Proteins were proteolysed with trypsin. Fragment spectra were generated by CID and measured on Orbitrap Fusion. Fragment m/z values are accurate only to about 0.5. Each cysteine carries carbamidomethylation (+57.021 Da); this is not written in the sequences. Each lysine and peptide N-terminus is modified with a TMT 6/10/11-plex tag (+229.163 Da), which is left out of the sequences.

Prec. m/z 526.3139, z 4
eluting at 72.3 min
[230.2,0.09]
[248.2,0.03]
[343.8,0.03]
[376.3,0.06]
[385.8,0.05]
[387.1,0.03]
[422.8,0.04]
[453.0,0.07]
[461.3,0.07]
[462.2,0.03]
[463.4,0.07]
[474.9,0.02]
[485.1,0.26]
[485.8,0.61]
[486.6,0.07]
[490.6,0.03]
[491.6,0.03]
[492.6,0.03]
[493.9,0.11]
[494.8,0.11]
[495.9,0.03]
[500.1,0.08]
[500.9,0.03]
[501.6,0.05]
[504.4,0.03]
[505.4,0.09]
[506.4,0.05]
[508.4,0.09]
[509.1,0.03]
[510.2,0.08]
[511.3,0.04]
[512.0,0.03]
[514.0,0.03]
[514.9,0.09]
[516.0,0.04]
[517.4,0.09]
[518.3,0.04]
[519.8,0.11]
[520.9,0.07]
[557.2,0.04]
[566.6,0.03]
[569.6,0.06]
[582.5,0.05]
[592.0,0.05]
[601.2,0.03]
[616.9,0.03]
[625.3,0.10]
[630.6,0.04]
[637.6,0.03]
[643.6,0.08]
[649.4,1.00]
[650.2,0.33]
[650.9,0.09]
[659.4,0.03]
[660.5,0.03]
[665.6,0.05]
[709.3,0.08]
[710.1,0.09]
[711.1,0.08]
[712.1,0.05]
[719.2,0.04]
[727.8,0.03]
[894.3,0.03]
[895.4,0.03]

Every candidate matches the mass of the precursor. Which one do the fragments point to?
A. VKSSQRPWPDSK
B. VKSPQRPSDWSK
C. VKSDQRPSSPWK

B. b and y ions matched in the spectrum: 9 for A, 14 for B and 10 for C.

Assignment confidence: 98%
Assigned peaks:
y(3)	649.4
b(9)+++	485.8
y(10)++	709.3
y(2)	463.4
y(1)	376.3
y(9)++	665.6
y(6)++	474.9